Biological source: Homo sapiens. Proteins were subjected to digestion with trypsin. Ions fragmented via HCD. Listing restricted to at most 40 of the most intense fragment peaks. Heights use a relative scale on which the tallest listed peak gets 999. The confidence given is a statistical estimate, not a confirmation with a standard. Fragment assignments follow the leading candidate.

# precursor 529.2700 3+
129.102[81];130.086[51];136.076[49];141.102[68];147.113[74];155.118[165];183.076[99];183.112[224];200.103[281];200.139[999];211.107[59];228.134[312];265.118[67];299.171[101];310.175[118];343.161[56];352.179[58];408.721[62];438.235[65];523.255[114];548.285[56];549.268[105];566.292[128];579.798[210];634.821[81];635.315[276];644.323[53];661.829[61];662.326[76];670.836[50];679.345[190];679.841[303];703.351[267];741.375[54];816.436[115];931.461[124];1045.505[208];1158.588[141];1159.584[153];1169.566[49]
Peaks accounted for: 147.113 y1 | 310.175 y2 | 438.235 y3 | 566.292 y4 | 703.351 y5 | 352.179 y5 2+ | 816.436 y6 | 408.721 y6 2+ | 931.461 y7 | 1045.505 y8 | 523.255 y8 2+ | 1158.588 y9 | 579.798 y9 2+ | 644.323 y10 2+ | 679.841 y11 2+ | 228.134 b2 | 299.171 b3 | 129.102 y1-H2O | 130.086 y1-NH3 | 548.285 y4-H2O | 549.268 y4-NH3 | 635.315 y10-H2O 2+ | 670.836 y11-H2O 2+ | 211.107 b2-NH3 | 200.139 a2 | 343.161 internal-LND | 136.076 imm. Y | 1159.584 y9 iso1
Best match: NLAQ(deam)LNDIHQQYK
P(correct): 0.98
PTMs: deamidation on Q4 | Monoisotopic mass: 1584.7896 Da | Precursor mass error: -0.9 ppm | Intensity explained: 76% | Organism: Homo sapiens | Measured neutral mass: 1584.788 Da | Residues whose order the peaks leave open: N1-L2